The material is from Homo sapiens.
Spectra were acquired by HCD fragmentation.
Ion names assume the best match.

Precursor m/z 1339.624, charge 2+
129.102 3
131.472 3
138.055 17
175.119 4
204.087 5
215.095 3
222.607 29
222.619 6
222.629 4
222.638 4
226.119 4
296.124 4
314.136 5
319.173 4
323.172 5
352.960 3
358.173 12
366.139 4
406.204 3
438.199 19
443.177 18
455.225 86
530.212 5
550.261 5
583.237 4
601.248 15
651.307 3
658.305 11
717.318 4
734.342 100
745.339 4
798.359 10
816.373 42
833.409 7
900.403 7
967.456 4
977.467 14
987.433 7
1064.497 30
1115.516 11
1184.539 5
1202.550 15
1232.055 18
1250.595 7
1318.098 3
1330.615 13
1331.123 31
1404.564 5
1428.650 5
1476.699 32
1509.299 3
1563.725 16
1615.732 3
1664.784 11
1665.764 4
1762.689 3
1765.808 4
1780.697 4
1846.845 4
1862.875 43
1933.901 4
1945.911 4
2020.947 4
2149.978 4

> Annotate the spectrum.
y1 = 175.119; y3 = 319.173; y4 = 406.204; y6 = 550.261; y8 = 734.342; y9 = 833.409; y11 = 977.467; y12 = 1064.497; y14 = 1250.595; y16 = 1476.699; y17 = 1563.725; y18 = 1664.784; y19 = 1765.808; y20 = 1862.875; y21 = 1933.901; y21^2 = 967.456; y22 = 2020.947; y23 = 2149.978; y26^2 = 1232.055; b6 = 658.305; b7 = 745.339; b8 = 816.373; b11 = 1115.516; b12 = 1202.550; b14 = 1428.650; y8-NH3 = 717.318; b8-H2O = 798.359; b12-H2O = 1184.539; parent-H2O^2 = 1330.615; parent-NH3^2 = 1331.123; internal PSE-H2O = 296.124; internal PSE = 314.136; internal PSEE = 443.177; internal PSEES = 530.212; internal PSEESA = 601.248

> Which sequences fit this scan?
KSPSEESAPTTSPESVSGSVPSSGSSGR 99%